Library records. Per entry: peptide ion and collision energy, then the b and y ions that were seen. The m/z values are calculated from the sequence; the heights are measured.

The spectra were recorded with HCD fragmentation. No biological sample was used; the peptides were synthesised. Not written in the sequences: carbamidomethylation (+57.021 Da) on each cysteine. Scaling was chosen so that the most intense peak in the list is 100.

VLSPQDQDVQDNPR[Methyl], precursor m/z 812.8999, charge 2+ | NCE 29
189.135: 1 (y1), 213.160: 8 (b2), 286.187: 6 (y2), 300.192: 4 (b3), 400.230: 8 (y3), 515.257: 5 (y4), 614.781: 3 (y10 2+), 643.316: 11 (y5), 663.308: 100 (y11 2+), 706.824: 38 (y12 2+),
742.384: 8 (y6), 857.411: 10 (y7), 985.470: 8 (y8), 1100.497: 19 (y9), 1228.555: 5 (y10), 1325.608: 12 (y11), 1412.640: 6 (y12)

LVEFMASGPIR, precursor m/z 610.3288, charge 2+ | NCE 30
175.119: 7 (y1), 213.160: 54 (b2), 342.202: 25 (b3), 366.197: 2 (y7 2+), 385.256: 6 (y3), 439.731: 2 (y8 2+), 442.277: 24 (y4), 489.271: 6 (b4), 529.309: 40 (y5), 600.346: 61 (y6),
620.311: 2 (b5), 691.348: 1 (b6), 731.387: 53 (y7), 878.455: 56 (y8), 1007.498: 100 (y9), 1106.566: 7 (y10)

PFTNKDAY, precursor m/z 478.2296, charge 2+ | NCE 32
182.081: 100 (y1), 245.128: 23 (b2), 253.118: 14 (y2), 346.176: 5 (b3), 352.174: 16 (b6 2+), 387.693: 12 (b7 2+), 460.219: 9 (b4), 496.240: 18 (y4), 610.283: 13 (y5), 703.341: 6 (b6),
711.331: 47 (y6), 774.378: 9 (b7), 858.399: 37 (y7)

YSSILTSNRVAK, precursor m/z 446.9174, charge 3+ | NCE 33
147.113: 16 (y1), 218.150: 10 (y2), 251.103: 16 (b2), 317.218: 2 (y3), 337.701: 5 (y6 2+), 338.135: 1 (b3), 388.225: 23 (y7 2+), 444.767: 49 (y8 2+), 473.319: 3 (y4), 501.309: 13 (y9 2+),
544.825: 21 (y10 2+), 587.362: 11 (y5), 588.341: 30 (y11 2+), 674.394: 49 (y6), 775.442: 100 (y7), 888.526: 71 (y8), 1001.610: 5 (y9)

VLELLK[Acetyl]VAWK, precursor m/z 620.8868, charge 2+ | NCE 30
147.113: 12 (y1), 213.160: 62 (b2), 333.192: 22 (y2), 342.202: 33 (b3), 393.747: 4 (y6 2+), 404.229: 23 (y3), 450.289: 5 (y7 2+), 455.286: 13 (b4), 503.298: 22 (y4), 568.370: 3 (b5),
571.353: 3 (y9 2+), 673.403: 45 (y5), 738.476: 5 (b6), 786.487: 53 (y6), 837.544: 2 (b7), 899.571: 50 (y7), 908.582: 2 (b8), 1028.614: 100 (y8), 1141.698: 12 (y9)

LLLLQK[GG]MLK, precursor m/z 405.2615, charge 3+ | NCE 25
147.113: 28 (y1), 227.175: 100 (b2), 260.197: 17 (y2), 340.259: 18 (b3), 381.221: 6 (y5 2+), 391.237: 21 (y3), 437.763: 34 (y6 2+), 453.344: 4 (b4), 494.305: 63 (y7 2+), 550.847: 27 (y8 2+),
581.402: 2 (b5), 633.375: 43 (y4), 761.434: 72 (y5), 874.518: 47 (y6), 954.581: 5 (b7), 987.602: 4 (y7)

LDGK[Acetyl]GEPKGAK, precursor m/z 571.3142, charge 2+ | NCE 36
147.113: 17 (y1), 218.150: 6 (y2), 229.118: 19 (b2), 275.171: 26 (y3), 286.140: 2 (b3), 403.266: 5 (y4), 428.748: 17 (y8 2+), 456.245: 4 (b4), 457.259: 30 (y9 2+), 500.319: 98 (y5),
514.772: 17 (y10 2+), 629.362: 7 (y6), 686.383: 100 (y7), 856.489: 9 (y8), 913.510: 36 (y9), 995.516: 4 (b10), 1028.537: 25 (y10)

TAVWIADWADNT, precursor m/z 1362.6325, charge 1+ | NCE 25
272.160: 5 (b3), 349.135: 2 (y3), 420.173: 4 (y4), 458.240: 38 (b4), 571.324: 51 (b5), 606.252: 23 (y5), 642.361: 39 (b6), 721.279: 15 (y6), 757.388: 69 (b7), 792.316: 32 (y7),
905.400: 19 (y8), 943.467: 100 (b8), 1014.504: 76 (b9), 1091.479: 35 (y9), 1129.531: 31 (b10), 1190.548: 7 (y10), 1243.574: 24 (b11)

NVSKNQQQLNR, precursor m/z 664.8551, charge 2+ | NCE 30
175.119: 19 (y1), 214.119: 34 (b2), 289.162: 13 (y2), 301.151: 11 (b3), 402.246: 11 (y3), 429.246: 2 (b4), 514.783: 22 (y8 2+), 530.305: 15 (y4), 543.289: 6 (b5), 558.299: 100 (y9 2+),
607.834: 17 (y10 2+), 658.363: 15 (y5), 786.422: 21 (y6), 900.465: 76 (y7), 1028.560: 18 (y8), 1040.548: 2 (b9), 1115.592: 67 (y9), 1154.591: 2 (b10)

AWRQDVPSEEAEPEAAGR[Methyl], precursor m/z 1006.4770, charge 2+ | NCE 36
189.135: 15 (y1), 246.156: 2 (y2), 258.124: 13 (b2), 388.230: 26 (y4), 414.225: 17 (b3), 542.283: 4 (b4), 614.326: 56 (y6), 635.297: 3 (b11 2+), 657.310: 100 (b5), 756.379: 37 (b6),
814.405: 13 (y8), 877.919: 9 (y16 2+), 943.448: 15 (y9), 1069.506: 9 (b9), 1072.491: 2 (y10), 1159.523: 3 (y11), 1198.549: 12 (b10), 1256.575: 78 (y12), 1269.586: 4 (b11), 1355.644: 42 (y13),
1398.628: 37 (b12), 1470.671: 4 (y14), 1598.729: 8 (y15), 1624.724: 8 (b14)

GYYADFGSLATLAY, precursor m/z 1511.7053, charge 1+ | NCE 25
455.193: 2 (b4), 467.250: 3 (y4), 570.219: 7 (b5), 651.371: 5 (y6), 717.288: 17 (b6), 738.403: 5 (y7), 774.309: 12 (b7), 795.425: 12 (y8), 861.341: 30 (b8), 942.493: 13 (y9),
974.425: 70 (b9), 1045.463: 100 (b10), 1146.510: 78 (b11), 1259.594: 98 (b12), 1291.620: 5 (y12), 1330.631: 88 (b13)

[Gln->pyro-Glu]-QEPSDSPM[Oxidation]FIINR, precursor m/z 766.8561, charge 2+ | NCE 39
175.119: 75 (y1), 241.082: 11 (b2), 289.162: 64 (y2), 338.135: 7 (b3), 402.246: 100 (y3), 453.747: 20 (y7 2+), 515.330: 45 (y4), 627.226: 6 (b6), 662.398: 64 (y5), 809.434: 9 (y6),
906.487: 34 (y7), 993.519: 14 (y8), 1108.546: 7 (y9), 1195.578: 8 (y10)

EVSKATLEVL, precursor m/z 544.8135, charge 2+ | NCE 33
132.102: 100 (y1), 229.118: 25 (b2), 231.170: 71 (y2), 258.145: 8 (b5 2+), 444.245: 9 (b4), 479.266: 14 (b9 2+), 515.282: 14 (b5), 616.330: 20 (b6), 729.414: 51 (b7), 858.457: 98 (b8),
860.509: 27 (y8), 957.525: 20 (b9), 959.577: 7 (y9)